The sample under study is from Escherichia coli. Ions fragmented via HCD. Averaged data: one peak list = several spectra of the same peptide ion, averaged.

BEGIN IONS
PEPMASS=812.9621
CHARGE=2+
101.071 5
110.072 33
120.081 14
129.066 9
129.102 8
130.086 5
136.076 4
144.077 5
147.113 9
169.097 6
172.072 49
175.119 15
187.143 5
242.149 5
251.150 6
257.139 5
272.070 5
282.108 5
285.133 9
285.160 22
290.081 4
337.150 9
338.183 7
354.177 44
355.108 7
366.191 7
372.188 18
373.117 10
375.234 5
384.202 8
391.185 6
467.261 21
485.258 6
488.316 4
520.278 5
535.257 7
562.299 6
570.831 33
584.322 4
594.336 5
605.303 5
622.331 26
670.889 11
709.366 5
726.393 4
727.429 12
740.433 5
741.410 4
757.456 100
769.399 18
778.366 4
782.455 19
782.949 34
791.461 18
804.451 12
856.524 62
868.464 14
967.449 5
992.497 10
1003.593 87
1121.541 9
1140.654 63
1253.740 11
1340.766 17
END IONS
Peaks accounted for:
175.119 → y1 +R
375.234 → y3 +LS
488.316 → y4 +I
757.456 → y7 +PTA
856.524 → y8 +V
1003.593 → y9 +F
1140.654 → y10 +H
570.831 → y10++
1253.740 → y11 +L
1340.766 → y12 +S
670.889 → y12++
727.429 → y13++ +I
172.072 → b1 +[Carbamyl]-Q
372.188 → b3 +IS
622.331 → b5 +LH
769.399 → b6 +F
868.464 → b7 +V
740.433 → y7-NH3
354.177 → b3-H2O
467.261 → b4-H2O
605.303 → b5-NH3
144.077 → a1
594.336 → a5
741.410 → a6
804.451 → p-NH3++
251.150 → internal LH
257.139 → internal HF-CO
285.133 → internal HF
338.183 → internal SLH
384.202 → internal HFV
101.071 → imm Q
110.072 → imm H
120.081 → imm F
Call: [Carbamyl]-QISLHFVPTAILSR
ID confidence: high
Modifications: carbamylation on the N-terminus
Formula: C74H121N21O20
Backbone bonds with an ion: 10 of 13
From protein: Molybdopterin adenylyltransferase (mog, P0AF03)
Position in protein: 105-118
Order not fixed by the main ion series: P8-A10, L12-S13